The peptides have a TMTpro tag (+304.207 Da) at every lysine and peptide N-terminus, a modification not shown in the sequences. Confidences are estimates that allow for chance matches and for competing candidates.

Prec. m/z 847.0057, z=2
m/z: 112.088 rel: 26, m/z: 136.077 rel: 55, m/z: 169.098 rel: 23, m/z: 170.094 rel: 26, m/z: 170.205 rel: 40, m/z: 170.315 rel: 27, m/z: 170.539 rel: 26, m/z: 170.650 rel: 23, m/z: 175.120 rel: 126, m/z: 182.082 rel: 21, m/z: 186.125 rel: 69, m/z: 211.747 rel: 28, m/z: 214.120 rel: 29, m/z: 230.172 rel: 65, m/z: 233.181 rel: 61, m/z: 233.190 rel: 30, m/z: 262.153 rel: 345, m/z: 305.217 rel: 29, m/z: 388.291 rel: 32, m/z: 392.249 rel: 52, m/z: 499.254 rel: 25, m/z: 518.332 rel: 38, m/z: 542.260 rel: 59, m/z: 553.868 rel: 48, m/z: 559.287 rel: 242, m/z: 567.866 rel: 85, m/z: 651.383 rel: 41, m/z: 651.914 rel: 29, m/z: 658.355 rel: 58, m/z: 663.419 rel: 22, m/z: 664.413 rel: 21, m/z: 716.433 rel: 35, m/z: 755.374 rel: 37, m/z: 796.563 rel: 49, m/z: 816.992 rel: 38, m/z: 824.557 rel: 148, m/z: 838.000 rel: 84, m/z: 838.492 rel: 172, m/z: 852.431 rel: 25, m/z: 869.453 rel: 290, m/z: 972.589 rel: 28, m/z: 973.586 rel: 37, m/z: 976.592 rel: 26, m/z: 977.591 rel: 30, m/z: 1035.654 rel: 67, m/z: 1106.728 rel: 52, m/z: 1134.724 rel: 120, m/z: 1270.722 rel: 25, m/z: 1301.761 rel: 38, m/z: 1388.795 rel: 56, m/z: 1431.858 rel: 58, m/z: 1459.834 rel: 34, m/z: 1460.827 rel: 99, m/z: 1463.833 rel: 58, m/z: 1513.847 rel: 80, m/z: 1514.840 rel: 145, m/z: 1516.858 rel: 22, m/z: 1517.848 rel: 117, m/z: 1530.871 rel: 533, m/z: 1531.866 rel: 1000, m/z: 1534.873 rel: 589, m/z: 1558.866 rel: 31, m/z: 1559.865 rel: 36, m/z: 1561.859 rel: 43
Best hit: SKPNVPAESR 99%
Mods: only the fixed ones; Theoretical neutral mass: 1691.9816 Da; Share of listed intensity explained: 38%; Backbone bonds with an ion: 7 of 9; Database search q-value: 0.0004; From protein: Serine/arginine-rich splicing factor 4 (Srsf4, Q8VE97); Residues: 445-454; Protein's organism: Mus musculus; Neutral mass: 1691.997 Da
Explained peaks: 175.120: y1, 262.153: y2, 559.287: y5, 658.355: y6, 869.453: y8, 1301.761: y9, 651.383: y9++, 392.249: b1, 824.557: b2, 1035.654: b4, 1134.724: b5, 567.866: b5++, 651.914: b7++, 1431.858: b8, 716.433: b8++, 542.260: y5-NH3, 755.374: y7-NH3, 852.431: y8-NH3, 796.563: a2, 1106.728: a5, 838.000: parent-H2O++, 838.492: parent-NH3++, 112.088: immonium R-NH3, 305.217: intact tag

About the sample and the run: Sample species: Mus musculus. Sample conditions: material: whole brain. Digestion protease: trypsin. MS instrument: Q Exactive HF-X | fragmentation: HCD.